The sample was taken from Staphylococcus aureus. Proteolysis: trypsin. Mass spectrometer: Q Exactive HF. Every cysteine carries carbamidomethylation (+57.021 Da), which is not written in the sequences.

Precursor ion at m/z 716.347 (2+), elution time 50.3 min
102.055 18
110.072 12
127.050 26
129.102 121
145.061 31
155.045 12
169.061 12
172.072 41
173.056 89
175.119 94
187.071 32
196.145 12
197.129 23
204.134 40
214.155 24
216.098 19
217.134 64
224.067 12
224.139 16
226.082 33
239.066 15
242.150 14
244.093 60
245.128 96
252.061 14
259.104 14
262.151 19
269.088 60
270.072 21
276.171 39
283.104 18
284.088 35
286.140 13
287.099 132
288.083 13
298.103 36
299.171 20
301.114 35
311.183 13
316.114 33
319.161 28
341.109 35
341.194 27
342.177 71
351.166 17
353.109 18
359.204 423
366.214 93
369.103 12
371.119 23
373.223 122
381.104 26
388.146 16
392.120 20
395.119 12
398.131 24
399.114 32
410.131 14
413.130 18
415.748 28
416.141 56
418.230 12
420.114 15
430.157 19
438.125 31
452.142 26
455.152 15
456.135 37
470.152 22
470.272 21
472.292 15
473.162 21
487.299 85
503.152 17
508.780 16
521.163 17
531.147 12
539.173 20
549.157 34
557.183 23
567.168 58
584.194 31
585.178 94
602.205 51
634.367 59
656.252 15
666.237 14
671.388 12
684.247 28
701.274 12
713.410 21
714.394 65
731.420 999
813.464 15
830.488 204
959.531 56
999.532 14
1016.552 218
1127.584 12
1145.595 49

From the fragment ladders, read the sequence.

With m/z 716.347 and charge 2+, the precursor has a neutral mass of 1430.679 Da.

y series, reading in from the C-terminus, initial value water plus a proton (19.018):
y1 175.119: +156.101 = R
y2 262.151: +87.032 = S
y3 359.204: +97.053 = P
y4 487.299: +128.095 = K
y5 634.367: +147.068 = F
y6 731.420: +97.053 = P
y7 830.488: +99.068 = V
y8 959.531: +129.043 = E
y9 1016.552: +57.021 = G
y10 1145.595: +129.043 = E
Beyond the last y ion, up to the whole peptide (MH+): 286.09 = an unresolved gap

b series from the N-terminal end, starting value H+ (1.007):
b2 173.056: +172.049 = a gap that could be D + G
b3 287.099: +114.043 = N
b4 416.141: +129.042 = E
b5 473.162: +57.021 = G
b6 602.205: +129.043 = E
b7 701.274: +99.069 = V

Putting the steps together: {172.049}NEGEVPFKPSR. This is not a full sequence.

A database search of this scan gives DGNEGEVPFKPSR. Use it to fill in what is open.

Gap 172.049 -> DG (172.048)
Peptide mass: 1430.679 Da (calculated).

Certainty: firm
Fragment matches:
102.055 immonium E
145.061 a2
155.045 b2-H2O
169.061 int. EG-H2O
172.072 int. GN
173.056 b2
175.119 y1
187.071 int. EG
197.129 int. VP
216.098 int. NE-CO
217.134 int. PF-CO
226.082 int. NE-H2O
244.093 int. NE
245.128 int. PF
259.104 a3
262.151 y2
269.088 b3-H2O
270.072 b3-NH3
276.171 int. FK
283.104 int. GNE-H2O
286.140 int. GEV
287.099 b3
298.103 int. EGE-H2O
301.114 int. GNE
316.114 int. EGE
341.194 y3-H2O
342.177 y3-NH3
359.204 y3
366.214 y6²⁺
373.223 int. PFK
388.146 a4
398.131 b4-H2O
399.114 b4-NH3
415.748 y7²⁺
416.141 b4
430.157 int. NEGE
455.152 b5-H2O
456.135 b5-NH3
470.272 y4-NH3
472.292 int. VPFK
473.162 b5
487.299 y4
508.780 y9²⁺
584.194 b6-H2O
585.178 b6-NH3
602.205 b6
634.367 y5
684.247 b7-NH3
701.274 b7
713.410 y6-H2O
714.394 y6-NH3
731.420 y6
813.464 y7-NH3
830.488 y7
959.531 y8
999.532 y9-NH3
1016.552 y9
1127.584 y10-H2O
1145.595 y10